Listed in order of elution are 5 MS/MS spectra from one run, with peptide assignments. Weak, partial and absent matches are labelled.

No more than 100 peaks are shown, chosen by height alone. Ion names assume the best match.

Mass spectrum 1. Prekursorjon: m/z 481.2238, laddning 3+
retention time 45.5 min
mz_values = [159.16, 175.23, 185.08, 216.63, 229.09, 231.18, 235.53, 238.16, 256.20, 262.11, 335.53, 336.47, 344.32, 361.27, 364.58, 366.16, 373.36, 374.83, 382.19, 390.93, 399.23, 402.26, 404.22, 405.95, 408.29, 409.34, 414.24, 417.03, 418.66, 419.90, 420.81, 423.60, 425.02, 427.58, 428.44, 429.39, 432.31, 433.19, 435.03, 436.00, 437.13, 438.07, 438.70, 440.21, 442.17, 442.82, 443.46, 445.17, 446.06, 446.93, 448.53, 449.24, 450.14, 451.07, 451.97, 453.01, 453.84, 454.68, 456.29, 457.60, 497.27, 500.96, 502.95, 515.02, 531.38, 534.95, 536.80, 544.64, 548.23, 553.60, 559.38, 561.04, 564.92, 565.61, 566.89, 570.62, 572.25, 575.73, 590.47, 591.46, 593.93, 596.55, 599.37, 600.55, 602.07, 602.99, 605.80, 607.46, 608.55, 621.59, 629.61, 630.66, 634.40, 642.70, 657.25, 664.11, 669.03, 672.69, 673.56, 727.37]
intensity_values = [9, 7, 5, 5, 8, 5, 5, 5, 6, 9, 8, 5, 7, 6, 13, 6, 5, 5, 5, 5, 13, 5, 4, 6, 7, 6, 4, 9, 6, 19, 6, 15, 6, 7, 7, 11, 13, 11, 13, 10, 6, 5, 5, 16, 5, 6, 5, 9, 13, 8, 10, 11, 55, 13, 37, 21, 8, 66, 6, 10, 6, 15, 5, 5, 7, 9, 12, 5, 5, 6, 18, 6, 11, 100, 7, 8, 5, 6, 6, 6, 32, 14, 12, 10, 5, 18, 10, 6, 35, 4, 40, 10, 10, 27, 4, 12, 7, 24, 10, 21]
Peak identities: Imm-W at 159.16; y1 at 175.23; b2 at 185.08; b3 at 256.20; y2 at 262.11; y3 at 399.23; b4 at 442.17; y8++ at 457.60; y9++ at 500.96; y10++ at 593.93; y5 at 599.37; y11++ at 629.61; b12++ at 634.40; y7 at 727.37
Top candidate: PSAWSWGAEAHSR - 0.99
Modified residues: none
Calculated mass: 1440.6535 Da
Stretches of unproven order: P1-S2, G7-A8, E9-A10

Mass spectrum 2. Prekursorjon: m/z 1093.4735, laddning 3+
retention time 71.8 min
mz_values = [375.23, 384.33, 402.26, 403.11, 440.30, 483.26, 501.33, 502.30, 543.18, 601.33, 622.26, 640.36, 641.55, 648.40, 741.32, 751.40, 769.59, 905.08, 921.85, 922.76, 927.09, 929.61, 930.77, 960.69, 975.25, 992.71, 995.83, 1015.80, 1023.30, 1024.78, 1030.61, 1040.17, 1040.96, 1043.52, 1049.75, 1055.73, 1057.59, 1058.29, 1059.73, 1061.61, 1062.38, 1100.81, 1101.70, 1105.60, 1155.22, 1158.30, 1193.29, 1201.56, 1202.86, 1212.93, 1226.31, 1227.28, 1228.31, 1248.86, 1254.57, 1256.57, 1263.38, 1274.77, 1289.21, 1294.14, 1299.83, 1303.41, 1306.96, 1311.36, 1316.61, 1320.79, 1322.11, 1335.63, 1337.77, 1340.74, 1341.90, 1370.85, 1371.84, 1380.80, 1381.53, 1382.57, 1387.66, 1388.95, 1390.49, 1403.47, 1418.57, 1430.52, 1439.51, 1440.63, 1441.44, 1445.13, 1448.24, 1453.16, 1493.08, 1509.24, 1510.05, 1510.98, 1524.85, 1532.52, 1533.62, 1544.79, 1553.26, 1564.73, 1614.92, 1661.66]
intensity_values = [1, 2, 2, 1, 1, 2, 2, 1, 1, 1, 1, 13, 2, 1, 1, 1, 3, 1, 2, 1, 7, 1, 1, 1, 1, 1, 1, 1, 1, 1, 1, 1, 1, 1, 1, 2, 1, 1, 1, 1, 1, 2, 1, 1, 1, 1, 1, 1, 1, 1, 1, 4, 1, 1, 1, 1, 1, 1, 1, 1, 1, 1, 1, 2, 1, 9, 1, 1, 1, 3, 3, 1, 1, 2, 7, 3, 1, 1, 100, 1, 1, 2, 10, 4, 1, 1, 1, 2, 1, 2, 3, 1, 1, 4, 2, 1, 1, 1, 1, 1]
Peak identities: b3 at 402.26; b4-H2O at 483.26; y6 at 640.36; y6 isotope at 641.55; y7 at 769.59; y24+++ at 927.09; y21++ at 1227.28; b12 at 1340.74; b12 isotope at 1341.90; y24-H2O++ at 1380.80; y25++ at 1439.51; y26++ at 1532.52
Top candidate: NTWVPVEGSRDVC[Propionamide]NC[Carbamidomethyl]C[Carbamidomethyl]ETGNC[Carbamidomethyl]EPPALSR - 0.70

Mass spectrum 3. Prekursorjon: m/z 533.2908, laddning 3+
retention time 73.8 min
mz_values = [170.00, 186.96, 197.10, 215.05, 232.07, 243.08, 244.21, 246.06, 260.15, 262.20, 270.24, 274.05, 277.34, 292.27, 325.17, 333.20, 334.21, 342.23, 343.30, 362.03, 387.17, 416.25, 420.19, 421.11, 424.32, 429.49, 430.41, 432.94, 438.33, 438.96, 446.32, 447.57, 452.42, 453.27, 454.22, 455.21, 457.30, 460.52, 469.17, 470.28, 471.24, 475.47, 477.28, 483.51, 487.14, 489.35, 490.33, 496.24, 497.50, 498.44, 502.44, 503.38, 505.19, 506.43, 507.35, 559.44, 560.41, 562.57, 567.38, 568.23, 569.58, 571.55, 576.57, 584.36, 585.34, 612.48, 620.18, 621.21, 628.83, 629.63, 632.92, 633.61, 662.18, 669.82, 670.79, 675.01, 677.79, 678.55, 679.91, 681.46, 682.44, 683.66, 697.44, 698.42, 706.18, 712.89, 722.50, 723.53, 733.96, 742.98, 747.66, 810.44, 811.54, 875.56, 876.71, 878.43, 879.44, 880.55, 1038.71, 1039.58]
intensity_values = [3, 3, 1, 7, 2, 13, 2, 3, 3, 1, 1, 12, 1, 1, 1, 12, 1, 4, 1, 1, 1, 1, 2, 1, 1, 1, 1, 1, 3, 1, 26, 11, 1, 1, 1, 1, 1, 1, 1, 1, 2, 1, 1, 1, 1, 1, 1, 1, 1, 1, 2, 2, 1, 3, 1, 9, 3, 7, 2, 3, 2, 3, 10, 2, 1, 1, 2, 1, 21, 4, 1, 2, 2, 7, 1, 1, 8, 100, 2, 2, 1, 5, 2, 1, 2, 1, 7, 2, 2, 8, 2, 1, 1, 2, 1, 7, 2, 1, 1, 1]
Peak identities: y2 at 232.07; b2 at 243.08; y3 at 333.20; b3 at 342.23; y4 at 446.32; y5 at 559.44; y5 isotope at 560.41; y9++ at 571.55; b9++ at 576.57; y10++ at 628.83; b10++ at 633.61; y11++ at 678.55; y6 at 722.50; y6 isotope at 723.53; y12++ at 742.98
Top candidate: LEVN[Deamidated]KYQYLITGR - 0.85; alternatively LEVNKYQ[Deamidated]YLITGR - 0.10
Localization is not certain.
Modified residues: deamidation on N4
Calculated mass: 1596.8512 Da
Stretches of unproven order: K5-Q7, G12-R13

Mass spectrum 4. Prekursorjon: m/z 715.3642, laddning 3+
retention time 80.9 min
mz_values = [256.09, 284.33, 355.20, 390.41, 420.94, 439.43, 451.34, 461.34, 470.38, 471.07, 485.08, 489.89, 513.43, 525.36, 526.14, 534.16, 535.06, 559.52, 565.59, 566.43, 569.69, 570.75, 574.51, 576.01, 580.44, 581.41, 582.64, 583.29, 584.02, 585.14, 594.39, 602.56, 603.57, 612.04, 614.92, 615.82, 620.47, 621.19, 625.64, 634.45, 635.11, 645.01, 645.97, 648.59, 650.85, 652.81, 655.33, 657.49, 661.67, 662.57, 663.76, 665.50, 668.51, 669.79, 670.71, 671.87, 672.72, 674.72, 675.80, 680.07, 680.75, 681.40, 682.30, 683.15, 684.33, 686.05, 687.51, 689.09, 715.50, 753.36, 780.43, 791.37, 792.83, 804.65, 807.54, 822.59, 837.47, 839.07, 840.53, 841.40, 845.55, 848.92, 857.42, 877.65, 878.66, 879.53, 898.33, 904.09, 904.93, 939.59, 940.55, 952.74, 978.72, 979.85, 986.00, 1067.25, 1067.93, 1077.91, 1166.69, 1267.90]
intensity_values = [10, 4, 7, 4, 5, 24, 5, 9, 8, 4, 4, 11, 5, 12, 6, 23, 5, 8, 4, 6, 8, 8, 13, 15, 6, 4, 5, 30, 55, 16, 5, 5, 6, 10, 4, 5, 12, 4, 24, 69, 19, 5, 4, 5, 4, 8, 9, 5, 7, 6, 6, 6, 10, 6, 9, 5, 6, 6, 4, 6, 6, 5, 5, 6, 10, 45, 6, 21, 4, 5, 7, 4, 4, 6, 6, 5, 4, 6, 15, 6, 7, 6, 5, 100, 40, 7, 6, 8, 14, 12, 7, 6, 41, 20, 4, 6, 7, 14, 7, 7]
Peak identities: y7++ at 439.43; y3 at 451.34; b9-H2O++ at 461.34; b9++ at 470.38; y8++ at 489.89; b10-H2O++ at 525.36; b11++ at 584.02; y10++ at 603.57; b12-H2O++ at 625.64; b12++ at 634.45; y5 at 665.50; b8 at 840.53; b8 isotope at 841.40; y7 at 877.65; y7 isotope at 878.66; b17++ at 904.09; b9 at 939.59; b9 isotope at 940.55; y8 at 978.72; y8 isotope at 979.85; b11 at 1166.69; b12 at 1267.90
Top candidate: GLHEC[Carbamidomethyl]GSVVQVTPDTLIYR - 0.99
Modified residues: carbamidomethylation on C5
Calculated mass: 2143.0732 Da
Stretches of unproven order: G1-V8, Q10-V11, P13-D14, T15-L16, Y18-R19

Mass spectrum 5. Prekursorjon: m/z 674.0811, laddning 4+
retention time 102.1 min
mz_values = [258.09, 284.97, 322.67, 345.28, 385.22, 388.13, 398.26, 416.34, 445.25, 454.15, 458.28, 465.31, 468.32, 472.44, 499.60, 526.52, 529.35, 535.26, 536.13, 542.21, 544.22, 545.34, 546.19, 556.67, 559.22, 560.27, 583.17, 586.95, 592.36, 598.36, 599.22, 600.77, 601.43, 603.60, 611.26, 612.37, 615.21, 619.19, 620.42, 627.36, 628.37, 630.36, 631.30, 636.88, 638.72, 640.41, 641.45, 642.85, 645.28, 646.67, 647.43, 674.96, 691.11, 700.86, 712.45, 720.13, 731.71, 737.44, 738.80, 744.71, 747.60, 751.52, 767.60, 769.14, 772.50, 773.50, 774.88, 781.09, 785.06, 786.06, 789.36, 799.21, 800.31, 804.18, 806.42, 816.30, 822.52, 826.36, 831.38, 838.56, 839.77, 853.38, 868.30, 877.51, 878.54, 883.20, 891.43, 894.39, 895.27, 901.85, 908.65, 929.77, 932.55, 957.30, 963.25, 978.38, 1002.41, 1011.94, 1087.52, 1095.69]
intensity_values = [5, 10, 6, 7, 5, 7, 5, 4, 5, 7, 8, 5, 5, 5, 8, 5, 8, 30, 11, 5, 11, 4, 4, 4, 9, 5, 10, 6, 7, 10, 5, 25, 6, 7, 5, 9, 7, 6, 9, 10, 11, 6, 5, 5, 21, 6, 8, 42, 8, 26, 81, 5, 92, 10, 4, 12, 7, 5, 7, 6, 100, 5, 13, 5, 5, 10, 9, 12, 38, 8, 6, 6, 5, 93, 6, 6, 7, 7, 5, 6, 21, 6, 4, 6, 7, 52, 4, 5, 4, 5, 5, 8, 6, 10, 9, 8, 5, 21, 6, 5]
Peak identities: b2 at 284.97; b3 at 445.25; b4 at 559.22; y5 at 620.42; y12++ at 647.43; y13++ at 691.11; b12++ at 700.86; y14++ at 747.60; y15++ at 804.18; y7 at 806.42; y16++ at 839.77; y8 at 877.51; y17++ at 883.20; y18++ at 963.25; y19++ at 1011.94; b9 at 1087.52
Top candidate: [Carbamidomethyl]-NLC[Carbamidomethyl]NIPC[Carbamidomethyl]SALLSSDITASVNC[Carbamidomethyl]AKK - 0.70

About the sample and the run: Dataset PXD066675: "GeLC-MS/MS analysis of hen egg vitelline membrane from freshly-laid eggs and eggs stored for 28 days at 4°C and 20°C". The material is from Gallus gallus. The study asks how the proteome of the hen egg vitelline membrane changes during 28 days of egg storage at 4 °C and at 20 °C. Membranes from freshly laid eggs and from stored eggs were pooled (six pools of four eggs per condition) and analysed by label-free GeLC-MS/MS in technical triplicate. Sample details: strain: Lohmann Tradition laying hens; material: egg vitelline membrane; time: 28 days storage; treatment: storage at 20 °C. Digest: trypsin. Source instrument: LTQ Orbitrap Velos. Expect fragment mass errors of up to 0.5 m/z.